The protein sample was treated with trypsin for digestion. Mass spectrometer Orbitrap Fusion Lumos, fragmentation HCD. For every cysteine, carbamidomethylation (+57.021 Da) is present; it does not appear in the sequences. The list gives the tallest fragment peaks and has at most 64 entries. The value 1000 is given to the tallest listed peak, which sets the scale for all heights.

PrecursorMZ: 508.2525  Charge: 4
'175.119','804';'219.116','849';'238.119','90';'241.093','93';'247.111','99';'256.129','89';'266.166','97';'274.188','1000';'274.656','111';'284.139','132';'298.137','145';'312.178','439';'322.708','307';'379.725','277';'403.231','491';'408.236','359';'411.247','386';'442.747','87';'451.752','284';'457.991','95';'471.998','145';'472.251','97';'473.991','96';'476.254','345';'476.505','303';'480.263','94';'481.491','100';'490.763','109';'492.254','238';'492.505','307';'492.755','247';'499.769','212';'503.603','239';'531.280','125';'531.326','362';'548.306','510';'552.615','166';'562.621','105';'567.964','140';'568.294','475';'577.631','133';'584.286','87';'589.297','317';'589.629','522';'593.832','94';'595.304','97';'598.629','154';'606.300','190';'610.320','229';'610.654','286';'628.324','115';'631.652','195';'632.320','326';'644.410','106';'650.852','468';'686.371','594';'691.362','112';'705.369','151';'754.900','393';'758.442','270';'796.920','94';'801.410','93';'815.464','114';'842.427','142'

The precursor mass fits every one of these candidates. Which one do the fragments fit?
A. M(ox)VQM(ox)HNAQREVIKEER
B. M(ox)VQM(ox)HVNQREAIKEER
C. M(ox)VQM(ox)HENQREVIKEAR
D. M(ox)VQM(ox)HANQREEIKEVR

Option D: M(ox)VQM(ox)HANQREEIKEVR. Series b and y, matched ions: 10 for A, 8 for B, 8 for C and 17 for D.

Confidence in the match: 99%
Marked peaks:
* 274.188 = y2
* 219.116 = a2
* 175.119 = y1
* 686.371 = y11++
* 403.231 = y3
* 650.852 = y10++
* 754.900 = y12++
* 531.326 = y4
* 492.505 = precursor-CH4SO++++ M+1
* 322.708 = y5++
* 451.752 = y7++
* 492.755 = precursor-CH4SO++++ M+2
* 503.603 = y12+++
* 492.254 = precursor-CH4SO++++
* 552.615 = y13+++
* 628.324 = y15+++
* 644.410 = y5
* 247.111 = b2
* 266.166 = y4++
* 595.304 = y14+++
* 593.832 = y9++
* 442.747 = y7-H2O++